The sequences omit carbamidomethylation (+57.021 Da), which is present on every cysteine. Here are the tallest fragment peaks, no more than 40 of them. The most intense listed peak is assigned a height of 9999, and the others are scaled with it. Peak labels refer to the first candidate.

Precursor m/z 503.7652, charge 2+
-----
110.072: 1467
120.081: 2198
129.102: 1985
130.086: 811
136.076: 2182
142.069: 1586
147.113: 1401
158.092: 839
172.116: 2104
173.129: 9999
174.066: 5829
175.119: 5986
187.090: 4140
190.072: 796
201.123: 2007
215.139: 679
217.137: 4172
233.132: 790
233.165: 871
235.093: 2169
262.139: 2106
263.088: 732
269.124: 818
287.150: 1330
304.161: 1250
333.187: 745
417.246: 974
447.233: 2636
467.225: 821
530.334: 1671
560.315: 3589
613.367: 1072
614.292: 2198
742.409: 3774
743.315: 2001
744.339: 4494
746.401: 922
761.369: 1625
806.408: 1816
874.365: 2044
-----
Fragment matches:
mz,ion
175.119,y1 +R
304.161,y2 +E
417.246,y3 +L
530.334,y4 +L
806.408,y6 +EM[+15.9949]
201.123,b2 +TV
158.092,y1-NH3
613.367,y5-CH4SO
742.409,y6-CH4SO
173.129,a2
Sequence: TVEM[+15.9949]LLER
Reliability: 99%
PTMs: oxidation on M4; Chemical formula: C42H75N11O15S; Mass error: -0.6 ppm; Intensity explained: 33%; Bonds covered: 5 of 7; Neutral mass: 1005.516 Da

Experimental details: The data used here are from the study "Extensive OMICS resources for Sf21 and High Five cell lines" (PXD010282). Species in the dataset: Spodoptera frugiperda and Trichoplusia ni. Sample conditions: strain: Sf21; material: cells; extract: tryptic peptides, high pH reversed-phase prefractionated; method: MaxQuant Andromeda peak list, HCD FTMS. Proteins were digested with trypsin. The software merged each recognised isotope cluster into one peak at charge 1.